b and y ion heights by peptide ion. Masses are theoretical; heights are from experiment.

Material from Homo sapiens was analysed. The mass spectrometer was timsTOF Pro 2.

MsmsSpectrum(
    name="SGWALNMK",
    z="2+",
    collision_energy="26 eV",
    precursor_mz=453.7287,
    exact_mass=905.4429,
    mz=[278.153, 331.140, 392.196, 402.177, 505.280, 515.261, 576.317, 760.345, 762.397, 819.418],
    intensity=[71, 84, 177, 164, 183, 114, 1000, 36, 231, 247],
    assignment=["y2", "b3", "y3", "b4", "y4", "b5", "y5", "b7", "y6", "y7"]
)

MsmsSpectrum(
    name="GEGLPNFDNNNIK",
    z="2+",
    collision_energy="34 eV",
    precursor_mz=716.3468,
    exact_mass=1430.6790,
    mz=[244.093, 260.197, 357.177, 374.240, 488.283, 568.273, 602.326, 715.341, 717.353, 830.368, 864.421, 944.411, 978.464, 1058.454, 1075.517, 1172.497, 1245.622],
    intensity=[129, 68, 165, 60, 110, 75, 82, 47, 128, 84, 90, 71, 99, 37, 1000, 57, 40],
    assignment=["b3", "y2", "b4", "y3", "y4", "b6", "y5", "b7", "y6", "b8", "y7", "b9", "y8", "b10", "y9", "b11", "y11"]
)

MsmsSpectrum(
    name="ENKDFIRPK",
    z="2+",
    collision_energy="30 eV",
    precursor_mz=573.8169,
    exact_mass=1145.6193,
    mz=[244.166, 400.267, 487.215, 513.351, 660.419, 747.367, 775.446, 903.468, 903.541, 1000.521, 1017.584],
    intensity=[97, 660, 447, 543, 767, 369, 1000, 515, 427, 612, 583],
    assignment=["y2", "y3", "b4", "y4", "y5", "b6", "y6", "b7", "y7", "b8", "y8"]
)

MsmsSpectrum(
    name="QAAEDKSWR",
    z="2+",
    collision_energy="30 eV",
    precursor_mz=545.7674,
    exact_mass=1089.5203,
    mz=[271.140, 361.198, 400.183, 448.230, 515.210, 576.325, 643.305, 691.352, 820.395, 891.432, 916.416, 962.469],
    intensity=[106, 178, 122, 712, 117, 669, 191, 570, 701, 1000, 110, 153],
    assignment=["b3", "y2", "b4", "y3", "b5", "y4", "b6", "y5", "y6", "y7", "b8", "y8"]
)

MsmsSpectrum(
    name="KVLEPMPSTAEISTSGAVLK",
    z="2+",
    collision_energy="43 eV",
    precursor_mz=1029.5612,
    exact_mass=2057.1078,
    mz=[341.255, 470.297, 567.350, 698.391, 1183.603, 1296.687, 1588.825],
    intensity=[1000, 508, 373, 424, 568, 280, 466],
    assignment=["b3", "b4", "b5", "b6", "b11", "b12", "y16"]
)

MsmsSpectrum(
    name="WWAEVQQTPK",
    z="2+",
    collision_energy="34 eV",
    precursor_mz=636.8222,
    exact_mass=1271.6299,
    mz=[244.166, 345.213, 373.166, 473.272, 573.246, 601.330, 700.399, 829.441, 900.479, 1086.558],
    intensity=[504, 282, 458, 176, 76, 481, 489, 366, 1000, 382],
    assignment=["y2", "y3", "b2", "y4", "b4", "y5", "y6", "y7", "y8", "y9"]
)